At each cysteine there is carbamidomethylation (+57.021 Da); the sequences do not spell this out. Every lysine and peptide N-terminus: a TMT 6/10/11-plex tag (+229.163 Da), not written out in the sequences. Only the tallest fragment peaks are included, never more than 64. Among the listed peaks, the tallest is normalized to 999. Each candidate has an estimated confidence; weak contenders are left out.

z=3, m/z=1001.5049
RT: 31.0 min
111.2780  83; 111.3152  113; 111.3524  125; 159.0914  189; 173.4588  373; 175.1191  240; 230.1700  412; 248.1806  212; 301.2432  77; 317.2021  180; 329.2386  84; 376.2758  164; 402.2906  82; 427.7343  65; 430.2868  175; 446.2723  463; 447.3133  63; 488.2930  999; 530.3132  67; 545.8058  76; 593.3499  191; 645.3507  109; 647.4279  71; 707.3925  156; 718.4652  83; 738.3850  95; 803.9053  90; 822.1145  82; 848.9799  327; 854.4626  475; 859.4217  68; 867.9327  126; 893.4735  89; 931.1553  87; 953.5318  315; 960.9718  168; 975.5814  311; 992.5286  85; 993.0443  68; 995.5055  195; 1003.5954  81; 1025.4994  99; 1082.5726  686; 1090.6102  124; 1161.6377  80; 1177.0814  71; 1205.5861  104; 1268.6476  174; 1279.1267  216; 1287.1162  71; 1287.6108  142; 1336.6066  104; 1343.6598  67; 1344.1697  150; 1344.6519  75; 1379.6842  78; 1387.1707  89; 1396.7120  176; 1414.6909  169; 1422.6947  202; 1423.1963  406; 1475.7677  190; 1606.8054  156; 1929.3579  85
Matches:
1) SLYGGFVEWQMGEQADGKDSIAR (confident, 99%)
Mods: only the fixed ones
Calculated monoisotopic mass: 3001.5010 Da
Error: -2.7 ppm
Intensity explained: 71%
Bond coverage: 17 of 22
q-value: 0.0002
Source protein: Diphosphomevalonate decarboxylase (MVD, P53602)
Position in protein: 162-184
Taxon: Homo sapiens
Residues the ladder does not order: G12-E13, G17-D19, S20-A22
Peak labels: 159.0914 [immonium W], 175.1191 [y(1)], 230.1700 [cleaved tag], 317.2021 [b(1)], 402.2906 [a(2)], 430.2868 [b(2)], 446.2723 [y(4)], 488.2930 [y(7)²⁺], 530.3132 [internal DGK], 545.8058 [y(8)²⁺], 593.3499 [b(3)], 645.3507 [y(10)²⁺], 707.3925 [b(5)], 738.3850 [y(12)²⁺], 803.9053 [y(13)²⁺], 854.4626 [b(6)], 859.4217 [y(14)-NH3²⁺], 867.9327 [y(14)²⁺], 953.5318 [b(7)], 960.9718 [y(15)²⁺], 975.5814 [y(7)], 995.5055 [precursor-H2O³⁺], 1025.4994 [y(16)²⁺], 1082.5726 [b(8)], 1090.6102 [y(8)], 1161.6377 [y(9)], 1177.0814 [y(19)²⁺], 1205.5861 [y(20)²⁺], 1268.6476 [b(9)], 1279.1267 [b(19)²⁺], 1287.1162 [y(21)²⁺], 1287.6108 [y(21)²⁺ iso1], 1343.6598 [y(22)²⁺], 1344.1697 [y(22)²⁺ iso1], 1379.6842 [b(10)-NH3], 1396.7120 [b(10)], 1414.6909 [b(22)²⁺], 1475.7677 [y(12)], 1606.8054 [y(13)]

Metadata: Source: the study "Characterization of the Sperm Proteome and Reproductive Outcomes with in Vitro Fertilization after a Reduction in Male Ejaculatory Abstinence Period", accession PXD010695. Organism(s): Homo sapiens. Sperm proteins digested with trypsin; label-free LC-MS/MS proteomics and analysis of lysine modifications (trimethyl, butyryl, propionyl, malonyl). Recorded for this sample: material: sperm from semen; clinical group: normal. The sample was digested using trypsin. Mass spectrometer Orbitrap Fusion, fragmentation HCD.